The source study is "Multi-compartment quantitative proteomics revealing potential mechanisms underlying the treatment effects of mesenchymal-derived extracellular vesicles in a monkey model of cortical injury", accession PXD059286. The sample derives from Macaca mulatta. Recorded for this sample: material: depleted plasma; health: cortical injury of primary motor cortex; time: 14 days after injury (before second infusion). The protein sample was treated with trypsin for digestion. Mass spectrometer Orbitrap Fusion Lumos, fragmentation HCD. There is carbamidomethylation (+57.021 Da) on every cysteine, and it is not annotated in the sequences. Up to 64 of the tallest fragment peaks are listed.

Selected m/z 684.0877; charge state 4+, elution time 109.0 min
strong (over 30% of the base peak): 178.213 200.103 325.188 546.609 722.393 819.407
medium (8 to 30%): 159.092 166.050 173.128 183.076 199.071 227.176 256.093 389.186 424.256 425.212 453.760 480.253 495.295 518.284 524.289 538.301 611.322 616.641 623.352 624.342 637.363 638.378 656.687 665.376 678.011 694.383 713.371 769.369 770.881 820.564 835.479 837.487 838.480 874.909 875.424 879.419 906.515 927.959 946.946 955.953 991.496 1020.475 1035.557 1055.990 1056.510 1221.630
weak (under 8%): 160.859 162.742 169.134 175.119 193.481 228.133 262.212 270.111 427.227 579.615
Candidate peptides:
1) AQPVQVAEGSEPDGFWEALGGKAAYR: 99%
Modified residues: none; Error: +0.8 ppm; Explained intensity: 62%; Bonds covered: 16 of 25; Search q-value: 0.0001
Fragment ions:
ion	m/z
immonium W	159.092
y1	175.119
b2-NH3	183.076
b2	200.103
VQ internal	228.133
PDG internal	270.111
QPV internal	325.188
PVQV internal	424.256
y9^2	453.760
y4	480.253
PVQVA internal	495.295
y10^2	518.284
b5	524.289
y15^3	546.609
y11^2	611.322
b6	623.352
y6	665.376
b7	694.383
y13^2	713.371
y7	722.393
y14^2	770.881
y15^2	819.407
y8	835.479
y16-NH3^2	875.424
y9	906.515
y18-H2O^2	946.946
y18^2	955.953
y19^2	1020.475
y10	1035.557
y20^2	1055.990
y11	1221.630